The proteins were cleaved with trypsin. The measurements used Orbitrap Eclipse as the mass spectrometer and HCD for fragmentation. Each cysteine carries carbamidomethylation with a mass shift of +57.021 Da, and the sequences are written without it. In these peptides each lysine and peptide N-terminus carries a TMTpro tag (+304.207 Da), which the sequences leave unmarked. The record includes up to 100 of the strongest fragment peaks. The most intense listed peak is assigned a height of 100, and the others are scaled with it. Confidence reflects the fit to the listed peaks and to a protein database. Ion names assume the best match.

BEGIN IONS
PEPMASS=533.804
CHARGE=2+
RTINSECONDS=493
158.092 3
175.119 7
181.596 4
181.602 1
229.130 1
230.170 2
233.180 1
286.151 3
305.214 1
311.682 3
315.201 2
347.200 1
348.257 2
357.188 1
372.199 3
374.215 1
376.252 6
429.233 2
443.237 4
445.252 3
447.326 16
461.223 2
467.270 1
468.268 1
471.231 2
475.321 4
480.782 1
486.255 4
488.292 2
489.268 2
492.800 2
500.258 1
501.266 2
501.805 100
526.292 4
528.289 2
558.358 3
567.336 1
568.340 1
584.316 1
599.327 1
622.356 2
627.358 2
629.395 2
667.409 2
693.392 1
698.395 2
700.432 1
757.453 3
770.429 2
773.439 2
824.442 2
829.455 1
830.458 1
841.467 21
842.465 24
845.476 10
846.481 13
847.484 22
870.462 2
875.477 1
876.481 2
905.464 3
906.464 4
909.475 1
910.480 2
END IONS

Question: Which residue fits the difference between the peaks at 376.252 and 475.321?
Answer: For a gap of 99.069, the match is valine (V), with residue mass 99.068.

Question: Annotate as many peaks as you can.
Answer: [(175.119, "y(1)"), (374.215, "y(4)"), (445.252, "y(5)"), (376.252, "b(1)"), (475.321, "b(2)"), (622.356, "b(3)"), (693.392, "b(4)"), (158.092, "y(1)-17"), (229.130, "y(2)-17"), (286.151, "y(3)-17"), (357.188, "y(4)-17"), (528.289, "y(6)-64"), (627.358, "y(7)-64"), (558.358, "b(3)-64"), (629.395, "b(4)-64"), (700.432, "b(5)-64"), (757.453, "b(6)-64"), (348.257, "a(1)"), (447.326, "a(2)"), (501.805, "precursor-64(2+)"), (305.214, "tag ion")]

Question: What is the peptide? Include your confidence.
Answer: AVM(ox)AAGAR
ID confidence: 99%

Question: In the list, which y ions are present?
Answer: y1, y4 and y5.